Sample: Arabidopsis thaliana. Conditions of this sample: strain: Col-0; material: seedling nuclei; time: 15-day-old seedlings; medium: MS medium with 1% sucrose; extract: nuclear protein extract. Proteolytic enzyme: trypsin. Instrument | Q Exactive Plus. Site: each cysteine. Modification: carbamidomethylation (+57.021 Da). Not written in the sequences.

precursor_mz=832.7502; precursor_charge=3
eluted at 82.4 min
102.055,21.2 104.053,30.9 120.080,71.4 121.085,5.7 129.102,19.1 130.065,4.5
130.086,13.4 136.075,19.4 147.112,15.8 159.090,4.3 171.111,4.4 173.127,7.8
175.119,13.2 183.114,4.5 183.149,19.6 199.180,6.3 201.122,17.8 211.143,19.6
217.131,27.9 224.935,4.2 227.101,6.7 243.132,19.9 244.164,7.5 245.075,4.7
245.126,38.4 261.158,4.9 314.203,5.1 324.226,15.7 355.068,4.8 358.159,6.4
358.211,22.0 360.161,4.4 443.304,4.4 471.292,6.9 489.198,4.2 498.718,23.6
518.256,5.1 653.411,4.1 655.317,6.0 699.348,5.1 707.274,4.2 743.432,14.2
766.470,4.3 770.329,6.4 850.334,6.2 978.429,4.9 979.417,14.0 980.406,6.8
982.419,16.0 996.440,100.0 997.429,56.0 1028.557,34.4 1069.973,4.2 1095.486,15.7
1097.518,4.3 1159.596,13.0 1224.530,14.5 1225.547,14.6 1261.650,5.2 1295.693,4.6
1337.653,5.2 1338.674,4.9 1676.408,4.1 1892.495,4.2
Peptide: FPIISILEDMLEVPEDHNNE(+14.02)K
P(correct): 0.85
Runners-up: something else [0.15]
Mods: methylation on E20
Monoisotopic mass: 2495.2254 Da
Error: +1.4 ppm
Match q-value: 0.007
Protein: 17.6 kDa class II heat shock protein (HSP17.6, P29830)
Residues: 6-26
Stretches of unproven order: F1-P2, S5-D9, P14-E15, N18-E20
Peak identities:
| m/z | ion |
|---|---|
| 147.11 | y1 |
| 518.26 | y4 |
| 655.32 | y5 |
| 770.33 | y6 |
| 996.44 | y8 |
| 498.72 | y8(2+) |
| 1095.49 | y9 |
| 1224.53 | y10 |
| 1337.65 | y11 |
| 245.13 | b2 |
| 358.21 | b3 |
| 471.29 | b4 |
| 1028.56 | b9 |
| 1159.60 | b10 |
| 129.10 | y1-18 |
| 130.09 | y1-17 |
| 978.43 | y8-18 |
| 979.42 | y8-17 |
| 653.41 | b6-18 |
| 766.47 | b7-18 |
| 217.13 | a2 |
| 173.13 | int IS-28 |
| 183.15 | int PI-28 |
| 201.12 | int IS |
| 211.14 | int PI |
| 227.10 | int PE |
| 243.13 | int LE |
| 245.08 | int ED |
| 314.20 | int IIS |
| 324.23 | int PII |
| 358.16 | int LED |
| 489.20 | int LEDM |
| 102.06 | imm. E |
| 104.05 | imm. M |
| 120.08 | imm. F |
| 121.09 | imm. F iso1 |